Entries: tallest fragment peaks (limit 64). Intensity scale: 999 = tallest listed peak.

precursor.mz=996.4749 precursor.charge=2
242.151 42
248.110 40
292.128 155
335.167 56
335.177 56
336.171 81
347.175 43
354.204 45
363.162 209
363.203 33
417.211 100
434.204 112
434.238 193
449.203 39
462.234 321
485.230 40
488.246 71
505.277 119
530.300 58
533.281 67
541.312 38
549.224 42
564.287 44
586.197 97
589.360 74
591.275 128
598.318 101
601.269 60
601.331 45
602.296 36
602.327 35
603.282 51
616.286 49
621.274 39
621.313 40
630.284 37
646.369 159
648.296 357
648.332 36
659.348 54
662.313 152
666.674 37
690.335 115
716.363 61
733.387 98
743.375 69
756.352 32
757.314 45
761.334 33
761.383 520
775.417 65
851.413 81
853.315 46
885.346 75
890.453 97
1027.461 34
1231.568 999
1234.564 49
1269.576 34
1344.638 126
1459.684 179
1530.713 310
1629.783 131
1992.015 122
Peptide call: AGYAVADLPEDDEGLEISK
Match probability: 99%
PTMs: none
Formula: C86H134N20O34
Share of listed intensity explained: 62%
Measured neutral mass: 1990.935 Da
Termini: one end was not made by the enzyme
Order not fixed by the main ion series: A1-Y3, P9-D11, L15-K19
Fragment matches:
242.151 42 (int. AVA)
248.110 40 (unassigned)
292.128 155 (b3)
335.167 56 (unassigned)
335.177 56 (unassigned)
336.171 81 (unassigned)
347.175 43 (unassigned)
354.204 45 (unassigned)
363.162 209 (b4)
363.203 33 (unassigned)
417.211 100 (unassigned)
434.204 112 (unassigned)
434.238 193 (a5)
449.203 39 (unassigned)
462.234 321 (b5)
485.230 40 (unassigned)
488.246 71 (unassigned)
505.277 119 (unassigned)
530.300 58 (unassigned)
533.281 67 (unassigned)
541.312 38 (unassigned)
549.224 42 (unassigned)
564.287 44 (unassigned)
586.197 97 (int. PEDDE)
589.360 74 (y5)
591.275 128 (unassigned)
598.318 101 (unassigned)
601.269 60 (unassigned)
601.331 45 (unassigned)
602.296 36 (unassigned)
602.327 35 (unassigned)
603.282 51 (unassigned)
616.286 49 (y11^2+)
621.274 39 (unassigned)
621.313 40 (unassigned)
630.284 37 (b7-H2O)
646.369 159 (y6)
648.296 357 (b7)
648.332 36 (unassigned)
659.348 54 (unassigned)
662.313 152 (unassigned)
666.674 37 (unassigned)
690.335 115 (unassigned)
716.363 61 (unassigned)
733.387 98 (a8)
743.375 69 (b8-H2O)
756.352 32 (unassigned)
757.314 45 (unassigned)
761.334 33 (unassigned)
761.383 520 (b8)
775.417 65 (y7)
851.413 81 (unassigned)
853.315 46 (unassigned)
885.346 75 (unassigned)
890.453 97 (y8)
1027.461 34 (unassigned)
1231.568 999 (y11)
1234.564 49 (unassigned)
1269.576 34 (unassigned)
1344.638 126 (y12)
1459.684 179 (y13)
1530.713 310 (y14)
1629.783 131 (y15)
1992.015 122 (unassigned)

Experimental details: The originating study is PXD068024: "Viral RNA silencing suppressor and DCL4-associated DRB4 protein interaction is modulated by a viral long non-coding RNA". Biological source: Nicotiana benthamiana. Sample details: material: leaf; treatment: TurboID-EYFP-p14 (bait); extract: streptavidin enrichment of biotinylated proteins; dose: 200 µM biotin; time: 40 h post-infiltration plus 6 h biotin; method: timsTOF Pro 2, DDA. Digestion: trypsin.